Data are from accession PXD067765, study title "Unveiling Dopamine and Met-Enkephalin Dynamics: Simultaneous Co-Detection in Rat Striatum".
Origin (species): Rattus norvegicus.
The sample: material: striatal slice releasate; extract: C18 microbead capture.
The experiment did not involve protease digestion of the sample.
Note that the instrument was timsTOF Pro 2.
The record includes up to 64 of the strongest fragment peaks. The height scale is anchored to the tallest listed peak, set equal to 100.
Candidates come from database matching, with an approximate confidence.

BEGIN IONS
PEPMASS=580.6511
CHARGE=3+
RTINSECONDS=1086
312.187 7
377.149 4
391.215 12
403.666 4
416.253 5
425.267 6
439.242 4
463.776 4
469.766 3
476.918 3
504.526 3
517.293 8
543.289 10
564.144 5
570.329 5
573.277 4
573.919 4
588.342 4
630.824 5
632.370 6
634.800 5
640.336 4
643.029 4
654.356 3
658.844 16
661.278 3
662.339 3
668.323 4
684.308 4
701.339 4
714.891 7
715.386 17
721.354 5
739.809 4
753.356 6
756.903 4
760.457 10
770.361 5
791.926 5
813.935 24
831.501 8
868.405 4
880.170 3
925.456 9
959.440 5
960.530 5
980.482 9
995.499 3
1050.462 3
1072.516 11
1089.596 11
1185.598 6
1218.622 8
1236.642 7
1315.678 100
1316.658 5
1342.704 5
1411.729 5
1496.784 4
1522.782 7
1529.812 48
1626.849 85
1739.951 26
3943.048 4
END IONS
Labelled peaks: 632.370 is y5 | 760.457 is y6 +K | 831.501 is y7 +A | 416.253 is y7^2+ | 960.530 is y8 +E | 1089.596 is y9 +E | 1218.622 is y10 +E | 1315.678 is y11 +P | 714.891 is y12^2+ +L | 476.918 is y12^3+ | 1529.812 is y13 +T | 1626.849 is y14 +P | 813.935 is y14^2+ | 312.187 is b3 +LPT | 425.267 is b4 +L | 980.482 is b9 | 1236.642 is b11 +KQ | 1496.784 is b13 +LF | 1411.729 is y12-NH3 | 756.903 is y13-NH3^2+ | 1739.951 is prec | 684.308 is int PEEEAK
Proposed peptide: LPTLPEEEAKQLFPK
ID confidence: 99%
Mods: none
Share of listed intensity explained: 63%
Bond coverage: 12 of 14
Protein's organism: Rattus norvegicus
Precursor neutral mass: 1738.931 Da
Stretches of unproven order: L12-F13, P14-K15